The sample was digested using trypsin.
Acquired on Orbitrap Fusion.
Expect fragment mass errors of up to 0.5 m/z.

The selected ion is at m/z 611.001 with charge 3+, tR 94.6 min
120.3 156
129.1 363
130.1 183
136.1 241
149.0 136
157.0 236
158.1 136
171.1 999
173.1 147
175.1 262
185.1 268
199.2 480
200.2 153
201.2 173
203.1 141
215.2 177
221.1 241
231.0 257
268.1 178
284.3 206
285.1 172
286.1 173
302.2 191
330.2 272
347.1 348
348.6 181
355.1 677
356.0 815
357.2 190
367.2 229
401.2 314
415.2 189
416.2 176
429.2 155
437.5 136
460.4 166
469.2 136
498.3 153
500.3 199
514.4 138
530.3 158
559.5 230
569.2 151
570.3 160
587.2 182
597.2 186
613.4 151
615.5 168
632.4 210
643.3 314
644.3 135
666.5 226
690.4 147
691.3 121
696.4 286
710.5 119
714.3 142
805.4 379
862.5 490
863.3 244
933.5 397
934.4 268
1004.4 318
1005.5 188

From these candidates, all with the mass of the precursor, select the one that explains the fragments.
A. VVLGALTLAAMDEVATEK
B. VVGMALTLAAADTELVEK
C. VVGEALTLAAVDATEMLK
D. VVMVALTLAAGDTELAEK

Select D (VVMVALTLAAGDTELAEK). b and y ion matches: 2 for A, 1 for B, 3 for C and 16 for D.

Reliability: confident, 99%
Fragment annotation: 347.1 y3, 460.4 y4, 690.4 y6, 805.4 y7, 862.5 y8, 933.5 y9, 1004.4 y10, 559.5 y11²⁺, 666.5 y13²⁺, 199.2 b2, 330.2 b3, 429.2 b4, 500.3 b5, 613.4 b6, 129.1 y1-H2O, 171.1 a2, 302.2 a3, 863.3 y8+i, 934.4 y9+i, 1005.5 y10+i